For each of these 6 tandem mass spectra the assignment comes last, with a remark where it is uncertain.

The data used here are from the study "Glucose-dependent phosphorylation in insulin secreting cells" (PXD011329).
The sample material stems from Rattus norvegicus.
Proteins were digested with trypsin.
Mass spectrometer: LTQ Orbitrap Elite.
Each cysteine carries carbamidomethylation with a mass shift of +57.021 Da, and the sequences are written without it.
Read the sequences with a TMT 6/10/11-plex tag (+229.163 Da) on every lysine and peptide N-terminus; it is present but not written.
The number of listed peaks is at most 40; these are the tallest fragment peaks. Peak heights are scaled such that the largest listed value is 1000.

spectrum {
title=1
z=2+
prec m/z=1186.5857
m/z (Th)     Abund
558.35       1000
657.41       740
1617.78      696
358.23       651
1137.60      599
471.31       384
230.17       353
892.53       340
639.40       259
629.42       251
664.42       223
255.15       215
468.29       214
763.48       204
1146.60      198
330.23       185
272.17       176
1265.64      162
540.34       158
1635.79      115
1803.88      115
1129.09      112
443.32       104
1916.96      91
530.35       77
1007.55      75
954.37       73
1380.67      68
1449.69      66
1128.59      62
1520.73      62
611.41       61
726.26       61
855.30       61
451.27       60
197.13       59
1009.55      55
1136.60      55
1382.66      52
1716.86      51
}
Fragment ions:
ion	m/z
VP internal	197.13
intact tag	230.17
y2-NH3	255.15
y2	272.17
a1	330.23
b1	358.23
a2	443.32
y4-NH3	451.27
y4	468.29
b2	471.31
a3	530.35
b3-H2O	540.34
b3	558.35
a4	629.42
b4-H2O	639.40
b4	657.41
y6	664.42
y7	763.48
y8	892.53
y9	1007.55
b8-H3PO4	1009.55
y10	1136.60
precursor-H3PO4^2	1137.60
y11	1265.64
y12	1380.67
b11-H3PO4	1382.66
y13-H3PO4	1449.69
y14-H3PO4	1520.73
y15-H3PO4	1617.78
y16-H3PO4	1716.86
y17-H3PO4	1803.88
y18-H3PO4	1916.96
Match: QLSVPAS(ph)DEEDEVPVPVPR
Confidence in the match: 99%
Chemical formula: C97[13C]4H164N24[15N]O38P
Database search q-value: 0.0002
Neutral mass: 2371.157 Da

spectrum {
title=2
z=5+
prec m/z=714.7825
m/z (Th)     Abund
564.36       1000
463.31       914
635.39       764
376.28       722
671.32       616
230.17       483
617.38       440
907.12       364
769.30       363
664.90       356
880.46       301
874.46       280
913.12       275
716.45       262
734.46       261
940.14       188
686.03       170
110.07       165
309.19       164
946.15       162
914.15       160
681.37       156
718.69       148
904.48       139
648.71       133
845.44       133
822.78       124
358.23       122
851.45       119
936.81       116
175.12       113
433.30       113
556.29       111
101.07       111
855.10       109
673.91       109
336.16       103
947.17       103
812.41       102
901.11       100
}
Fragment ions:
ion	m/z
imm(Q)	101.07
intact tag	230.17
y4-H2O^2	309.19
b1	358.23
y1	376.28
y2	463.31
b3-H3PO4	556.29
y3	564.36
y4-H2O	617.38
y4	635.39
b4-H3PO4	671.32
y5-H2O	716.45
b12^3	718.69
y5	734.46
b4	769.30
b15^3	812.41
b16^3	855.10
b18^3	913.12
b19^3	946.15
Match: QES(ph)DPEDDDVKKPALQSSVVATSK
Confidence in the match: 99%
Chemical formula: C139[13C]16H258N33[15N]4O55P
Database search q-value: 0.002
Neutral mass: 3568.876 Da

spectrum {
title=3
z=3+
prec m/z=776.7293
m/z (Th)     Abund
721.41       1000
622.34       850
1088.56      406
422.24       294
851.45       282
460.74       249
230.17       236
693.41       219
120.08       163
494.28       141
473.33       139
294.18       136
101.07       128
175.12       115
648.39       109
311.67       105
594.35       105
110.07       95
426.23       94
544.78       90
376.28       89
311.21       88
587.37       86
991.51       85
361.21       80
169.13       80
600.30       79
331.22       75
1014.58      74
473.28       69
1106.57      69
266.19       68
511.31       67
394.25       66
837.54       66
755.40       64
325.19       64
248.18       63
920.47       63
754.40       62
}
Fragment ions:
ion	m/z
imm(Q)	101.07
imm(H)	110.07
y1	175.12
intact tag	230.17
VPP internal	294.18
QVP internal	325.19
b1	331.22
QVPP internal	422.24
y8^2	426.23
y9-H3PO4^2	460.74
y4	473.28
b2	494.28
y11-H3PO4^2	544.78
a3	594.35
b3	622.34
a4	693.41
b4	721.41
y7	754.40
y15-H3PO4^2	755.40
y8	851.45
y9-H3PO4	920.47
y10-H3PO4	991.51
b7	1014.58
y11-H3PO4	1088.56
Match: TYQVPPVQPAS(ph)PGSHNALR
Confidence in the match: 99%
Chemical formula: C97[13C]4H160N28[15N]O32P
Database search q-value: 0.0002
Neutral mass: 2327.166 Da

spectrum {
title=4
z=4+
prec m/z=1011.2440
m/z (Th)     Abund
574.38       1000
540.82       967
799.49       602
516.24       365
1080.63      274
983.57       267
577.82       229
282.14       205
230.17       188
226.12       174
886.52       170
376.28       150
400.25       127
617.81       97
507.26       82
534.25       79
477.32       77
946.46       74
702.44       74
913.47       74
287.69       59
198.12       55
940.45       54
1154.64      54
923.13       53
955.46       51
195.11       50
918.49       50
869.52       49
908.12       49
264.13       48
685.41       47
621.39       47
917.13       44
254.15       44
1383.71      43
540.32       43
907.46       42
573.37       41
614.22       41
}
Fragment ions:
ion	m/z
PP internal	195.11
PQ-CO internal	198.12
PQ internal	226.12
intact tag	230.17
PPS-H2O internal	264.13
PPS internal	282.14
y3^2	287.69
y1	376.28
y5^2	400.25
y2	477.32
PPSPQ internal	507.26
b3-H3PO4	516.24
y8^2	540.82
y3	574.38
b7-H3PO4^2	577.82
b3	614.22
b7-H2O^2	617.81
y4-NH3	685.41
y4	702.44
y5	799.49
y6	886.52
b10^2	918.49
y7	983.57
y8	1080.63
b7-H3PO4	1154.64
Match: GCS(ph)PPKSPEKPPQS(ph)SSSESCPPSPQPTK
Confidence in the match: 15%
Could also be: GCS(ph)PPKSPEKPPQSS(ph)SSESCPPSPQPTK, 15%; GCS(ph)PPKSPEKPPQSSSS(ph)ESCPPSPQPTK, 15%; GCS(ph)PPKSPEKPPQSSS(ph)SESCPPSPQPTK, 15%
Positional isomers that this scan does not fully resolve.
Neutral mass: 4040.947 Da

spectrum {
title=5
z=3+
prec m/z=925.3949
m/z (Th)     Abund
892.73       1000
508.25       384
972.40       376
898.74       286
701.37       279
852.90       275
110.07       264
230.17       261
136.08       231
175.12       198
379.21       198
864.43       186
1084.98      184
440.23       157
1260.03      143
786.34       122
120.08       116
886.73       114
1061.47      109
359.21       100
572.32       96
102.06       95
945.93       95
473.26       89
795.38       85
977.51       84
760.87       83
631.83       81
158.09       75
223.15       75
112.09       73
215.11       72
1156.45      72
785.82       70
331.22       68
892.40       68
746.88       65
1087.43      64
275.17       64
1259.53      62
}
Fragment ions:
ion	m/z
imm(E)	102.06
imm(R-NH3)	112.09
imm(F)	120.08
imm(Y)	136.08
y1-NH3	158.09
y1	175.12
y2-NH3	215.11
intact tag	230.17
a1	331.22
b1	359.21
y3	379.21
b2	473.26
y4	508.25
b3	572.32
b8^2	631.83
b4	701.37
b10^2	760.87
y13-H3PO4^2	785.82
y6	786.34
b11-H3PO4^2	795.38
b12-H3PO4^2	852.90
b5	864.43
precursor-H3PO4^3	892.73
b14-H3PO4^2	945.93
y8	972.40
b6	977.51
b16-H3PO4^2	1084.98
y9	1087.43
y10-H3PO4	1156.45
Match: ENVEYIEREES(ph)DGEYDEFGR
Confidence in the match: 99%
Chemical formula: C112[13C]4H170N28[15N]O48P
Neutral mass: 2773.163 Da

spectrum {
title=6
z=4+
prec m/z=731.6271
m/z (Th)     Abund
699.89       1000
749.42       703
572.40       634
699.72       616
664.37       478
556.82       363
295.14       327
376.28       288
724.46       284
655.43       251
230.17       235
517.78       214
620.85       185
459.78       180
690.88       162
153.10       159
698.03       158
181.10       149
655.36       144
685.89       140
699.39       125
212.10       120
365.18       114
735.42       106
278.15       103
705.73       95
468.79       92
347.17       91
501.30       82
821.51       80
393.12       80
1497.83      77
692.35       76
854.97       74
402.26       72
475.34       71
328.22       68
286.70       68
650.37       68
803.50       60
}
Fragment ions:
ion	m/z
PN internal	212.10
intact tag	230.17
y3^2	286.70
y4-H3PO4^2	328.22
y1	376.28
PNT(ph) internal	393.12
b3^2	402.26
y7-H3PO4^2	468.79
y2	475.34
y7^2	517.78
b6^2	556.82
y3	572.40
b7^2	620.85
b8-H2O^2	655.36
y4-H3PO4	655.43
b8^2	664.37
b9-H2O^2	690.88
b9^2	699.89
b10^2	749.42
b3	803.50
b12^2	854.97
b10	1497.83
Match: EKSPPDQSAVPNT(ph)PPST(ph)PVK
Confidence in the match: 98%
Chemical formula: C114[13C]12H208N27[15N]3O44P2
Neutral mass: 2922.479 Da